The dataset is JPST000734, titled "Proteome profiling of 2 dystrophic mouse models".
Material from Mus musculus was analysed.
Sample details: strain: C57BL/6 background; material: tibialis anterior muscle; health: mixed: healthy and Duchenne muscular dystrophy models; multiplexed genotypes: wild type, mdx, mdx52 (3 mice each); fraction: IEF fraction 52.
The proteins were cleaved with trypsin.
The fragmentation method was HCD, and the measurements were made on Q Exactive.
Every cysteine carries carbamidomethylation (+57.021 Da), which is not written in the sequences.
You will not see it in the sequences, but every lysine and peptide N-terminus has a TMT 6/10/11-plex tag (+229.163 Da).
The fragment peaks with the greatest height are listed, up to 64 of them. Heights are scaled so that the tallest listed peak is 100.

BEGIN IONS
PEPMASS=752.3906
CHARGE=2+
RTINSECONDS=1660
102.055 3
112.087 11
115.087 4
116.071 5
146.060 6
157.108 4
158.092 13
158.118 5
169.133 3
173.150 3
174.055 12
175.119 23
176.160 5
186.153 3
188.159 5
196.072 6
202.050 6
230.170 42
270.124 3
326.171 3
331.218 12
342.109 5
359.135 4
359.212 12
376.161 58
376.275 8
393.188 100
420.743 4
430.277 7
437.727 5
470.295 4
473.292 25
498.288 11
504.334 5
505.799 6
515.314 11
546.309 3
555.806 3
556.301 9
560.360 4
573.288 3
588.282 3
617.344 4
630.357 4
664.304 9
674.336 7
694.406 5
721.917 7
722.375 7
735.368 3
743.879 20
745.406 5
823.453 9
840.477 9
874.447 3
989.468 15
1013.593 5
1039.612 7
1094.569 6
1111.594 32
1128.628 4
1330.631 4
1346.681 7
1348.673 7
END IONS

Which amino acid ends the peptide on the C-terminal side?
The residue is arginine (R).

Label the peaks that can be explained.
{"102.06": "imm. E", "112.09": "imm. R-NH3", "157.11": "y1-H2O", "158.09": "y1-NH3", "175.12": "y1", "230.17": "intact tag", "326.17": "internal PVE", "331.22": "a1", "359.21": "b1", "376.16": "y2-NH3", "393.19": "y2", "420.74": "b5++", "498.29": "b2-NH3", "515.31": "b2", "556.30": "b8++", "573.29": "y9++", "664.30": "y5", "694.41": "b4-NH3", "743.88": "parent-NH3++", "823.45": "b5-NH3", "840.48": "b5", "989.47": "y8", "1094.57": "b8-NH3", "1111.59": "b8"}

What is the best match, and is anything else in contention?
ERPVEVGDW(+31.99)R
Reliability: 0.90

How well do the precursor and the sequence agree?
Theoretical m/z 752.3913; mass error -0.9 ppm.

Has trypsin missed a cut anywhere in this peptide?
None.